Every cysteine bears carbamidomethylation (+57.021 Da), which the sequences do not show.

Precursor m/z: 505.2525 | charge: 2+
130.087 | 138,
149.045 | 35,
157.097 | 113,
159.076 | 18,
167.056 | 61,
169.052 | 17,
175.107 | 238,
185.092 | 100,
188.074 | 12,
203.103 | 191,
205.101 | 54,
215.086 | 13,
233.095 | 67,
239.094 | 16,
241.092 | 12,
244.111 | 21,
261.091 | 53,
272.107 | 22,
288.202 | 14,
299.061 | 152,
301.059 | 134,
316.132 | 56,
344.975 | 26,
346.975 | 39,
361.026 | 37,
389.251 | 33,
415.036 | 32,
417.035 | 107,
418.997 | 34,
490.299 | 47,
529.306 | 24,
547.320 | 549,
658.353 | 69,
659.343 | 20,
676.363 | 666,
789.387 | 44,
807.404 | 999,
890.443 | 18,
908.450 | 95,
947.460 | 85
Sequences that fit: {"TTMEGTTLR": "almost certain, 99%"}
Modified residues: none
Elemental formula: C40H72N12O16S
Calculated mass: 1008.4910 Da
Precursor error: -0.5 ppm
Matched intensity: 75%
Backbone bonds with an ion: 7 of 8
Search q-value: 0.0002
Protein match: DNA replication licensing factor MCM6 (LOC113495298, A0A7E5VN70)
Taxon: Trichoplusia ni
Stretches of unproven order: L8-R9
Annotated peaks: 159.076: int(GT), 175.107: a2, 185.092: b2-H2O, 203.103: b2, 205.101: int(TM-CO), 215.086: int(TM-H2O), 233.095: int(TM), 261.091: int(ME), 288.202: y2, 316.132: b3-H2O, 389.251: y3, 490.299: y4, 529.306: y5-H2O, 547.320: y5, 658.353: y6-H2O, 659.343: y6-NH3, 676.363: y6, 789.387: y7-H2O, 807.404: y7, 890.443: y8-H2O, 908.450: y8

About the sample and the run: The study's record names Spodoptera frugiperda and Trichoplusia ni. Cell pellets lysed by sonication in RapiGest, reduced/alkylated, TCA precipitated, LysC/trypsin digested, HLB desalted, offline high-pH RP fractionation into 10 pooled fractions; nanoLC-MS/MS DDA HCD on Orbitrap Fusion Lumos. Enzyme: trypsin. The peak lists were processed by MaxQuant, which moves fragments of known charge to their 1+ m/z.